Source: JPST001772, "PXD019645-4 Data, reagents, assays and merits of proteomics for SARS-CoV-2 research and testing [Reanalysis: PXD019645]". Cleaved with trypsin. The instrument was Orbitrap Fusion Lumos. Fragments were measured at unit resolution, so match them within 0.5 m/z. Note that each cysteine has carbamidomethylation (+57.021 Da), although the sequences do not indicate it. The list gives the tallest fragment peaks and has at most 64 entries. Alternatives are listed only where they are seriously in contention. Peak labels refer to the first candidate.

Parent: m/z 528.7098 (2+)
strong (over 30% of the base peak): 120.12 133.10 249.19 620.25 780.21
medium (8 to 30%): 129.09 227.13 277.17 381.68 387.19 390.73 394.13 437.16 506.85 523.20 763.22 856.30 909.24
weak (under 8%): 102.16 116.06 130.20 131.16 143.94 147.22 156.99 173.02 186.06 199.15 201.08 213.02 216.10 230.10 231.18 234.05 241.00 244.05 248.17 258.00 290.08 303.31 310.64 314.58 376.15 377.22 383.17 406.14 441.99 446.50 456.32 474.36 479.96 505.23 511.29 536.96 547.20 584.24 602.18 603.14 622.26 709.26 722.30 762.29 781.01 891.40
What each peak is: 147.22 y1; 234.05 y2; 394.13 y3; 523.20 y4; 620.25 y5; 310.64 y5 2+; 780.21 y6; 390.73 y6 2+; 909.24 y7; 277.17 b2; 437.16 b3; 129.09 y1-H2O; 216.10 y2-H2O; 376.15 y3-H2O; 505.23 y4-H2O; 602.18 y5-H2O; 762.29 y6-H2O; 763.22 y6-NH3; 381.68 y6-H2O 2+; 891.40 y7-H2O; 249.19 a2
Likeliest peptide: FECPECSK (prob. 99%)
PTMs: only the fixed ones
Molecular formula: C43H65N11O16S2
Mass error: -0.2 ppm
Intensity explained: 58%
Backbone bonds with an ion: 7 of 7
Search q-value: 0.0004
Measured neutral mass: 1055.405 Da